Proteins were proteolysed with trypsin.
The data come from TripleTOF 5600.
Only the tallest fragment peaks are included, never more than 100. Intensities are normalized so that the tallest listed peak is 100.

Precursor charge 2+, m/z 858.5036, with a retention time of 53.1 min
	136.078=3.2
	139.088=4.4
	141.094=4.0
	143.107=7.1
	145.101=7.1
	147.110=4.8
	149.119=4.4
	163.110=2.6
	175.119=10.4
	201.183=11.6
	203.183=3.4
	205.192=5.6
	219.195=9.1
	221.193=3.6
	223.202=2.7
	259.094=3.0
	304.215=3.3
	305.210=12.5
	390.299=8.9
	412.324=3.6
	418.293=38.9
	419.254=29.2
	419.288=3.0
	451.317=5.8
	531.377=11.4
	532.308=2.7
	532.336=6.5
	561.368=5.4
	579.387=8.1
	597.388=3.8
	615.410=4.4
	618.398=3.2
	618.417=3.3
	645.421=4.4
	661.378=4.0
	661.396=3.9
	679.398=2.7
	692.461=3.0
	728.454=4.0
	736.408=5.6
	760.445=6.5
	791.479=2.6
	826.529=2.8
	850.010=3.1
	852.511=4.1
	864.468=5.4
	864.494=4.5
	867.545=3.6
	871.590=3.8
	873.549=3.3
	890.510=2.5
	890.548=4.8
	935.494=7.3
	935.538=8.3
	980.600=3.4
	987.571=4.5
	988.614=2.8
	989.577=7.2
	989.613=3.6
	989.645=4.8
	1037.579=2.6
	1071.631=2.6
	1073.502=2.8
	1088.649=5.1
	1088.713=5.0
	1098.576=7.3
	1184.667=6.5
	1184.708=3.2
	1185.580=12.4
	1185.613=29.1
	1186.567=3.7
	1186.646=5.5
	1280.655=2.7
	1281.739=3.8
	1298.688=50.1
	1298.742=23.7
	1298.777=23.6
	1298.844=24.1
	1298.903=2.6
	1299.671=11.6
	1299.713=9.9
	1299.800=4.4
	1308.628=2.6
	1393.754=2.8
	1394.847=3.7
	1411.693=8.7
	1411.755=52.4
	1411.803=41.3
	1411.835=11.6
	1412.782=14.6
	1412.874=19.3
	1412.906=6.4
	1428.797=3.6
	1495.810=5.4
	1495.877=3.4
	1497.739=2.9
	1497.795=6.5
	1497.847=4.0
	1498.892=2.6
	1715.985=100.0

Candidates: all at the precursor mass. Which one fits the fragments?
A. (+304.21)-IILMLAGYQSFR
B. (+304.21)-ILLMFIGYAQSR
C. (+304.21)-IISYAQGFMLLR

Chosen: C ((+304.21)-IISYAQGFMLLR). Matches among the b and y ions: 5 for A, 5 for B and 15 for C.

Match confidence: 99%
Assigned peaks: 175.119 [y1]; 532.336 [y4]; 679.398 [y5]; 736.408 [y6]; 864.468 [y7]; 1098.576 [y9]; 1185.613 [y10]; 1298.688 [y11]; 418.293 [b1]; 531.377 [b2]; 618.417 [b3]; 852.511 [b5]; 1037.579 [b7]; 1184.667 [b8]; 1428.797 [b10]; 1411.755 [b10-NH3]; 390.299 [a1]; 1715.985 [precursor]; 136.078 [imm Y]; 305.210 [tag ion]